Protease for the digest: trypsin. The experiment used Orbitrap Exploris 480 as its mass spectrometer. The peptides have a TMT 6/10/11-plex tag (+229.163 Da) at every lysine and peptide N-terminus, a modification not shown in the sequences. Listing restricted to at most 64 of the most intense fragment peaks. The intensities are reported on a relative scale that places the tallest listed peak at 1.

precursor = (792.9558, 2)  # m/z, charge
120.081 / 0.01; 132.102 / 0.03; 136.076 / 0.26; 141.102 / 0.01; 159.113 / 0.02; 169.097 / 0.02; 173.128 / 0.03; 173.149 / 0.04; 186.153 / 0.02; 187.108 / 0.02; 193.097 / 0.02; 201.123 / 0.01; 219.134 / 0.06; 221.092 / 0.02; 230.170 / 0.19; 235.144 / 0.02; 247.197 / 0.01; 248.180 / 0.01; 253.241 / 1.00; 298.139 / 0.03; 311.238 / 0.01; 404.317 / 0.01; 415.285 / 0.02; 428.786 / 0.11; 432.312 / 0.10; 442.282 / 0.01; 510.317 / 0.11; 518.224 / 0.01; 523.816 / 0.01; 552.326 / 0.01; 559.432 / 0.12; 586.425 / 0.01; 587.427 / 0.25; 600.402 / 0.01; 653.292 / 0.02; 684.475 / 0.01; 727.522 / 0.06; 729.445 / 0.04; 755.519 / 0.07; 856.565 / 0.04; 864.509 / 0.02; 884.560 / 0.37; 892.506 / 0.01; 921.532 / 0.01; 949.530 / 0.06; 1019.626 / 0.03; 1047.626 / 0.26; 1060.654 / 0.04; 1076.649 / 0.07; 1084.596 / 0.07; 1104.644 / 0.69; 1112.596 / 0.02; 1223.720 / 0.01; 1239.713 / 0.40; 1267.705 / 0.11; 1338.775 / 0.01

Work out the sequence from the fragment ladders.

The precursor has m/z 792.9558 and charge 2+, which gives a neutral mass of 1583.897 Da.

b fragments, read from the N-terminus, starting with one proton (1.007):
b1 587.427: +586.420 = K(+229.16) with the terminal +229.16
b2 684.475: +97.048 = P
b3 755.519: +71.044 = A
b4 884.560: +129.041 = E
b5 1047.626: +163.066 = Y
b6 1104.644: +57.018 = G
b7 1267.705: +163.061 = Y
(MH+ - H2O) less the final b ion: 299.19 = residues left unassigned

Reading, N- to C-terminus: KPAEYGY(299.19 Da) (unresolved stretches are given as masses).

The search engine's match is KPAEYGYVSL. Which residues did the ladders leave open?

299.19: VSL, 299.185 by calculation
The peptide's calculated mass is 1583.896 Da.

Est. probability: 99%
Interpreted peaks: y1 (132.102), y2 (219.134), b1 (587.427), b2 (684.475), b3 (755.519), b4 (884.560), b5 (1047.626), b6 (1104.644), b7 (1267.705), y2-H2O (201.123), a1 (559.432), a3 (727.522), a4 (856.565), a5 (1019.626), a6 (1076.649), a7 (1239.713), internal-PA-CO (141.102), internal-VS-CO (159.113), internal-PA (169.097), internal-VS (187.108), internal-YG-CO (193.097), internal-YG (221.092), internal-PAE (298.139), internal-PAEYG (518.224), immonium Y (136.076), intact tag (230.170)